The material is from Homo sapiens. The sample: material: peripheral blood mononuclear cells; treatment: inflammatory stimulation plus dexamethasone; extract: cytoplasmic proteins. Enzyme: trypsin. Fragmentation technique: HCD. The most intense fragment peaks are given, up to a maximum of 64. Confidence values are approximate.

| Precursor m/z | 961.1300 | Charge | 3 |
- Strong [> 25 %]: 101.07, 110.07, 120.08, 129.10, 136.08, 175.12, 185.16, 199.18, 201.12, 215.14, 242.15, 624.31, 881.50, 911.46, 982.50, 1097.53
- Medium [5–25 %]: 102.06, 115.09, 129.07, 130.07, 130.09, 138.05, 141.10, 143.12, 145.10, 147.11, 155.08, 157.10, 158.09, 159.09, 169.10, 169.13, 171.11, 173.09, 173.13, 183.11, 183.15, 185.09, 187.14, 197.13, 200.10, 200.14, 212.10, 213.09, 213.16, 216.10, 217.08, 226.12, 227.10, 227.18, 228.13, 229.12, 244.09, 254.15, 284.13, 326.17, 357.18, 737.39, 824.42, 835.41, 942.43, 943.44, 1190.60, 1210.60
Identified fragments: 120.08: immonium F; 175.12: y_1; 101.07: immonium Q; 624.31: y_5; 911.46: y_8; 1097.53: y_10; 185.16: a_2; 982.50: y_9; 1210.60: y_11; 824.42: y_7; 213.16: b_2; 102.06: immonium E; 737.39: y_6; 158.09: y_1-NH3
Call: VLSGQDDEEQ(+0.98)GLTAQVLDASSLSFNTR
Confidence: speculative, 30%
Close rivals: VLSGQDDEEQGLTAQ(+0.98)VLDASSLSFNTR, speculative, 25%; VLSGQ(+0.98)DDEEQGLTAQVLDASSLSFNTR, speculative, 20%; VLSGQDDEEQGLTAQVLDASSLSFNTR as its M+1 isotope, speculative, 10%
Protein match: Vesicle transport protein SFT2A (SFT2D1, Q8WV19)